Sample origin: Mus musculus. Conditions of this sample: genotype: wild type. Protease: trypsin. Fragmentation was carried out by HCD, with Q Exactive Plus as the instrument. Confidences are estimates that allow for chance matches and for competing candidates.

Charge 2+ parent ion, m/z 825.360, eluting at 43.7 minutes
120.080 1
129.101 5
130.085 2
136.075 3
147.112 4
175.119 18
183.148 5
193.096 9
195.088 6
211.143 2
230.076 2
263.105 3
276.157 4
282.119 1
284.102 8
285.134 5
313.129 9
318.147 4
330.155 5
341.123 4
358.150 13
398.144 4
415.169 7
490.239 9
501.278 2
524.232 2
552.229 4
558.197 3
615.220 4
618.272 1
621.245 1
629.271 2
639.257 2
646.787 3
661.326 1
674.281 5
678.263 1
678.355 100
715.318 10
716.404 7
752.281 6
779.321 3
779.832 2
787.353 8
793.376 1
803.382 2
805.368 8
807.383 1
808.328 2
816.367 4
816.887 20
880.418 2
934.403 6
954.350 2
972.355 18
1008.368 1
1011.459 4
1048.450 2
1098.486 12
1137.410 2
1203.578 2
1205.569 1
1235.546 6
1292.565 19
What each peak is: 175.119 = y1 | 678.355 = y6 | 793.376 = y7 | 880.418 = y8 | 1011.459 = y9 | 1098.486 = y10 | 1235.546 = y11 | 618.272 = y11^2+ | 1292.565 = y12 | 646.787 = y12^2+ | 715.318 = y13^2+ | 358.150 = b2 | 415.169 = b3 | 552.229 = b4 | 639.257 = b5 | 972.355 = b8 | 661.326 = y6-NH3 | 621.245 = b5-H2O | 752.281 = b6-H2O | 954.350 = b8-H2O | 193.096 = a1 | 330.155 = a2 | 524.232 = a4 | 195.088 = int HG | 282.119 = int GHS | 136.075 = imm Y
Best match: [Carbamidomethyl]-YHGHSMSDPGVSYR
Assignment confidence: leaning, 80%
Also possible: YH[Carbamidomethyl]GHSMSDPGVSYR - doubtful, 5%; something unlisted - doubtful, 15%
The fragments leave the site open.
Protein match: Pyruvate dehydrogenase E1 component subunit alpha, somatic form, mitochondrial (Pdha1, P35486)